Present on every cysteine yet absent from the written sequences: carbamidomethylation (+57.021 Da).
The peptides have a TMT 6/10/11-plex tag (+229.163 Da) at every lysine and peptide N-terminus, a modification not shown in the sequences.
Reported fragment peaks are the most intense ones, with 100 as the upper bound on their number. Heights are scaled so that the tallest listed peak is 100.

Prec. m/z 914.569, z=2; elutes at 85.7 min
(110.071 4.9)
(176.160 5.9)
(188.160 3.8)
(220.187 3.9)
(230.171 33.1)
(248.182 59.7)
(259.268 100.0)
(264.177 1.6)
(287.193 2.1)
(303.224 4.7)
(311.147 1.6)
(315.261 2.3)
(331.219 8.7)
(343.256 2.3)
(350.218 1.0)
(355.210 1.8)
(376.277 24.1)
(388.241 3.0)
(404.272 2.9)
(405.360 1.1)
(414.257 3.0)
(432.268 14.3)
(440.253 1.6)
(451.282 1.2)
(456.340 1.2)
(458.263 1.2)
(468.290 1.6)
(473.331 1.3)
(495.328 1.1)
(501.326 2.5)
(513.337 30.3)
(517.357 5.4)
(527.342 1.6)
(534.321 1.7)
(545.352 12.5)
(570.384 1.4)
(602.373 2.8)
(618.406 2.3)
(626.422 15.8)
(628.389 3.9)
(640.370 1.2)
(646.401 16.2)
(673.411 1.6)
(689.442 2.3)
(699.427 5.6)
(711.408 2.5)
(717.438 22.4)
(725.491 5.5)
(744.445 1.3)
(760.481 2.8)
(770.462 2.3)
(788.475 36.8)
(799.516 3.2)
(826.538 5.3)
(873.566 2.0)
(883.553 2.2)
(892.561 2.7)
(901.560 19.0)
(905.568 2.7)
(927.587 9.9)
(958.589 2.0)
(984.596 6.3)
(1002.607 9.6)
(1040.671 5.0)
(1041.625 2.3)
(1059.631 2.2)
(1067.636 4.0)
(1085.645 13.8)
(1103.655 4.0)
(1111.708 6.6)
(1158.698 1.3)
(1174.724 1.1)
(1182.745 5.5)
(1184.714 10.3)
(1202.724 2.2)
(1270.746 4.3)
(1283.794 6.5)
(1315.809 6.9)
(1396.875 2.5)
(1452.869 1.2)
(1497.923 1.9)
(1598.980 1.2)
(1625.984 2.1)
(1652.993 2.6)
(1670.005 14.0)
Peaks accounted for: 376.277: y1, 513.337: y2, 626.422: y3, 725.491: y4, 826.538: y5, 927.587: y6, 1040.671: y7, 1111.708: y8, 1182.745: y9, 1283.794: y10, 1396.875: y11, 1497.923: y12, 331.219: b1, 432.268: b2, 545.352: b3, 646.401: b4, 717.438: b5, 788.475: b6, 901.560: b7, 1002.607: b8, 1103.655: b9, 1202.724: b10, 1315.809: b11, 1452.869: b12, 495.328: y2-H2O, 414.257: b2-H2O, 527.342: b3-H2O, 628.389: b4-H2O, 699.427: b5-H2O, 770.462: b6-H2O, 883.553: b7-H2O, 984.596: b8-H2O, 1085.645: b9-H2O, 1184.714: b10-H2O, 303.224: a1, 404.272: a2, 517.357: a3, 618.406: a4, 689.442: a5, 760.481: a6, 873.566: a7, 1174.724: a10, 905.568: precursor-H2O(2+), 350.218: int(VLH), 110.071: imm H, 230.171: cleaved tag
Putative IDs:
- TTLTAAITTVLHK | 99%
PTMs: only the fixed ones
Elemental formula: C77[13C]8H148N18[15N]2O23
Theoretical neutral mass: 1827.1235 Da
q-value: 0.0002

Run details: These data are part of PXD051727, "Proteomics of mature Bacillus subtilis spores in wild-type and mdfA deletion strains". The sample was prepared from Bacillus subtilis PY79. Protease for the digest: trypsin. Measurements were performed with Orbitrap Fusion as the instrument.